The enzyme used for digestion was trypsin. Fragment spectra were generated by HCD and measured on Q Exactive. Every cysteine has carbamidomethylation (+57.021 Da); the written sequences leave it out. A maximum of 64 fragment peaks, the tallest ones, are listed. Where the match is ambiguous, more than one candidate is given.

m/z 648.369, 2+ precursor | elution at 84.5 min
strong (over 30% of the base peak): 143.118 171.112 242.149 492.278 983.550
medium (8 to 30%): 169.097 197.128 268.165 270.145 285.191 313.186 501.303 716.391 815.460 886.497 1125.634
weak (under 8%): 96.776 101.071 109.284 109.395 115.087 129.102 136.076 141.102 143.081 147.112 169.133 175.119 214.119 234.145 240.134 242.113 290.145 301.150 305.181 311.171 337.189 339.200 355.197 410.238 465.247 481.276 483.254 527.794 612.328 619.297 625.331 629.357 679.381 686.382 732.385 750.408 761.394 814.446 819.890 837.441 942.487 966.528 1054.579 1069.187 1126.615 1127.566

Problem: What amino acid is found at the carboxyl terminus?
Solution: K (lysine).

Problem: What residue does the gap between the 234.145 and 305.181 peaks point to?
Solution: The separation is 71.036, consistent with alanine (A) at residue mass 71.037.

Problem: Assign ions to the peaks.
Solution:
y1 +K 147.112
y2 +S 234.145
y3 +A 305.181
y5 +PV 501.303
y6 +Q 629.357
y7 +S 716.391
y8 +V 815.460
y9 +A 886.497
y10 +P 983.550
y10(2+) 492.278
y11 +A 1054.579
y11(2+) 527.794
b2 +AV 171.112
b3 +A 242.149
b4 +A 313.186
b5 +P 410.238
b6 +A 481.276
y1-H2O 129.102
y6-NH3 612.328
y10-NH3 966.528
a2 143.118
a4 285.191
AA-CO internal 115.087
AP-CO internal 141.102
AA internal 143.081
AP internal 169.097
PV-CO internal 169.133
PV internal 197.128
AAP internal 240.134
PAV internal 268.165
AAPA internal 311.171
VAAP internal 339.200
PAVS internal 355.197
PAVSQ internal 483.254
immonium Q 101.071

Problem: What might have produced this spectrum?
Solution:
#1 AVAAPAVSQPVASK, probability 0.99

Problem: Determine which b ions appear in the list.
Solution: b2, b3, b4, b5 and b6.